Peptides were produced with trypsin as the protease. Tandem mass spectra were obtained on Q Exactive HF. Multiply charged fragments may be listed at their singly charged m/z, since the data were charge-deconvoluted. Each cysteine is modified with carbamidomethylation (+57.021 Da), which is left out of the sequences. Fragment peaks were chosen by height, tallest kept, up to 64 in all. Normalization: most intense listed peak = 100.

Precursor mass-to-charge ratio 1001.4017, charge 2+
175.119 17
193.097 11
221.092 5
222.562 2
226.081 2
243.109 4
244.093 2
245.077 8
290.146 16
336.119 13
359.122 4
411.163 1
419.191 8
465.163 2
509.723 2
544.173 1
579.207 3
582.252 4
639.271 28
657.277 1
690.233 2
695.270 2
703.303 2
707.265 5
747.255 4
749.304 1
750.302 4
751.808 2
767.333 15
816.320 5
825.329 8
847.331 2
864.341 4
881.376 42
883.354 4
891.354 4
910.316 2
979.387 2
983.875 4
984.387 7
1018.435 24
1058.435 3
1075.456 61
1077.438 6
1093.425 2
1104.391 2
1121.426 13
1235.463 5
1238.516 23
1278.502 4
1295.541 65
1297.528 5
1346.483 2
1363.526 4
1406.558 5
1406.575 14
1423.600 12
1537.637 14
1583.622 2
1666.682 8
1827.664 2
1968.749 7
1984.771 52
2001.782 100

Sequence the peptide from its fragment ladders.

Neutral mass 2000.789 Da (precursor m/z 1001.4017, 2+).

y series, C-terminal residue first, counted from water plus a proton (19.018):
y1 175.119: +156.101 = R
y2 290.146: +115.027 = D
y3 419.191: +129.045 = E
y4 582.252: +163.061 = Y
y5 639.271: +57.019 = G
y6 767.333: +128.062 = Q
y7 881.376: +114.043 = N
y8 1018.435: +137.059 = H
y9 1075.456: +57.021 = G
y10 1238.516: +163.060 = Y
y11 1295.541: +57.025 = G
y12 1423.600: +128.059 = Q
y13 1537.637: +114.037 = N
y14 1666.682: +129.045 = E
The last y ion falls 335.11 short of MH+, which corresponds to a gap that this step does not resolve

With a proton (1.007) as the starting point, the b ladder from the N-terminus reads:
b2 221.092: +220.085 = a gap, perhaps G + Y
b3 336.119: +115.027 = D
b4 465.163: +129.044 = E
b5 579.207: +114.044 = N
b6 707.265: +128.058 = Q
b? 984.387: +277.122 = a gap, perhaps N + Y
b? 1583.622: +599.235 = a gap that this step does not resolve
From the last b ion to the whole peptide (MH+ - H2O): 400.16 = a gap that this step does not resolve

The steps fix {220.085}DENQGYGHNQGYEDR, where a mass stands for residues that they leave open.

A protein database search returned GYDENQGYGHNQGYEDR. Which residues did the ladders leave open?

The gap of 220.085 is GY, calculated 220.085.
The whole peptide comes to 2000.789 Da, against 2000.789 measured.

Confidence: firm, 99%
Marked peaks:
  1295.54 y11
  1075.46 y9
  881.38 y7
  639.27 y5
  1018.44 y8
  1238.52 y10
  175.12 y1
  290.15 y2
  767.33 y6
  1537.64 y13
  1406.58 y12-NH3
  336.12 b3
  1121.43 b10
  1423.60 y12
  193.10 a2
  825.33 y14-NH3(2+)
  1666.68 y14
  245.08 int DE
  419.19 y3
  984.39 b9
  707.27 b6
  221.09 b2
  1235.46 b11
  750.30 y6-NH3
  891.35 y15(2+)
  582.25 y4
  864.34 y7-NH3
  1278.50 y11-NH3
  359.12 int DEN
  747.26 b7-NH3
  243.11 int NQ
  1363.53 b12
  1058.44 y9-NH3
  579.21 b5
  465.16 b4
  509.72 y8(2+)
  910.32 b8-NH3
  703.30 y12-H2O(2+)
  244.09 int EN
  1827.66 b16
  226.08 int EN-H2O
  1583.62 b14
  690.23 b6-NH3
  1346.48 b12-NH3
  1104.39 b10-NH3